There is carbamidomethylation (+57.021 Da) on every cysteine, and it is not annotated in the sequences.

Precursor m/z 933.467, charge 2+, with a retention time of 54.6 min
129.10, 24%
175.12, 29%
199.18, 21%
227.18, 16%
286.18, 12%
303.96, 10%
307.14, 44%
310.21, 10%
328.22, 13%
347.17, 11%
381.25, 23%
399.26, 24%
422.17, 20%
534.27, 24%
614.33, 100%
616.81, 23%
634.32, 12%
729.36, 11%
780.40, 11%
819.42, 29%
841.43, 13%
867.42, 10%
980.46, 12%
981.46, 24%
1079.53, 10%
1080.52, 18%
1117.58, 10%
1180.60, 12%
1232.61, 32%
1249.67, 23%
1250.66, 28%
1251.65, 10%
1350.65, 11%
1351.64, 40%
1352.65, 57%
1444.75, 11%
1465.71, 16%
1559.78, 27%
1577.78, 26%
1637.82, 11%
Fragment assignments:
m/z 307.14: y2
m/z 1232.61: b10
m/z 1559.78: b13
m/z 534.27: b4
m/z 129.10: y1-H2O
m/z 616.81: b10++
m/z 422.17: y3
m/z 841.43: b7
m/z 634.32: y5
m/z 780.40: b13++
m/z 1444.75: b12
m/z 1117.58: b9
Likeliest peptide: VRYDGIHYLDIVDCK
Confidence: 90%
Elemental formula: C83H128N22O25S; Explained intensity: 29%; Source protein: Titin (Ttn, A2ASS6); Location: 1895-1909; Residues the ladder does not order: V1-D4, G5-H7, Y8-L9, I11-V12, C14-K15

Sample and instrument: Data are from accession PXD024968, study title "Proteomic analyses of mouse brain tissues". The biological material was derived from Mus musculus. Protein digestion was performed with trypsin. Acquisition: HCD on Q Exactive HF.